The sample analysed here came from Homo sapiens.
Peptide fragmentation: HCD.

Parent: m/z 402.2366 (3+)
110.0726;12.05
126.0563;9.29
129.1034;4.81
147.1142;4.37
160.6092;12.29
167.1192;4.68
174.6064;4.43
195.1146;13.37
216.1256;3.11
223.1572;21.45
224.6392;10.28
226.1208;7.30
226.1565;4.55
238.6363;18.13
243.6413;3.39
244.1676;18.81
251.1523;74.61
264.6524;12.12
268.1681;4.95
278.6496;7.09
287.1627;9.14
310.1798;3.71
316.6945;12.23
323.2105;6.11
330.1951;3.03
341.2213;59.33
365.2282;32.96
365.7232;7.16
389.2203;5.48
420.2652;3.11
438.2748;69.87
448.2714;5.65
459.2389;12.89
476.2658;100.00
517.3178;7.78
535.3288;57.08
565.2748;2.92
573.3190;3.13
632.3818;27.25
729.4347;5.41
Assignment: HLPQPPPPPPK
Assignment confidence: firm, 99%
PTMs: none
Elemental formula: C58H89N15O13
Calculated mass: 1203.6764 Da
Share of listed intensity explained: 85%
Cleavages seen: 9 of 10
Source protein: Zinc finger and BTB domain-containing protein 39 (ZBTB39, O15060)
Protein's organism: Homo sapiens
Residues whose order the peaks leave open: H1-L2
Peaks accounted for: 110.0726 [immonium H] | 129.1034 [y1-H2O] | 147.1142 [y1] | 167.1192 [int(PP-CO)] | 174.6064 [b3 2+] | 195.1146 [int(PP)] | 223.1572 [a2] | 226.1208 [int(PQ)] | 226.1565 [y2-H2O] | 238.6363 [b4 2+] | 244.1676 [y2] | 251.1523 [b2] | 268.1681 [y5 2+] | 278.6496 [b5-NH3 2+] | 287.1627 [b5 2+] | 316.6945 [y6 2+] | 323.2105 [y3-H2O] | 330.1951 [b3-H2O] | 341.2213 [y3] | 389.2203 [int(PPPP)] | 420.2652 [y4-H2O] | 438.2748 [y4] | 448.2714 [a4] | 459.2389 [b4-NH3] | 476.2658 [b4] | 535.3288 [y5] | 573.3190 [b5] | 632.3818 [y6] | 729.4347 [y7]